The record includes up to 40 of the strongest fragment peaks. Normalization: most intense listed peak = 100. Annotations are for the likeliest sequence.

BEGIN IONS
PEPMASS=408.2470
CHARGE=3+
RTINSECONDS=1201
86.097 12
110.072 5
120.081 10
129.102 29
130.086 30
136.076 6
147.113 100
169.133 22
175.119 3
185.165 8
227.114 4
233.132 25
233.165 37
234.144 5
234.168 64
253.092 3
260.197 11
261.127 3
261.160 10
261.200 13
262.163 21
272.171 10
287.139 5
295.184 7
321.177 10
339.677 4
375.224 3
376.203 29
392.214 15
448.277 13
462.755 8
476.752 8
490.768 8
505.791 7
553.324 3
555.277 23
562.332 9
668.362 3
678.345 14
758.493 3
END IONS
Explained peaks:
y1 +K: 147.113
y2 +L: 260.197
y6: 758.493
y7^2 +H: 448.277
y8^2 +D: 505.791
y9^2 +L: 562.332
y9^3: 375.224
y1-H2O: 129.102
y1-NH3: 130.086
y9-H2O^2: 553.324
a2: 185.165
immonium L/I: 86.097
immonium H: 110.072
Putative peptide: VLDHKDRVLK
Conf.: confident
Precursor mass error: -0.2 ppm
Share of listed intensity explained: 39%
Cleavages seen: 6 of 9
Precursor neutral mass: 1221.719 Da
Residues the ladder does not order: K5-V8

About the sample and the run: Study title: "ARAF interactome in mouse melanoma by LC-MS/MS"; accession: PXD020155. Sample species: Mus musculus. The sample: strain: NRAS-mutated mouse melanoma cells; material: cultured melanoma cells; medium: HAM F-12 with 10% fetal bovine serum; extract: anti-ARAF immunoprecipitation, on-bead tryptic digest. Proteins were digested with trypsin. Fragmentation by HCD; spectra measured on Q Exactive HF-X.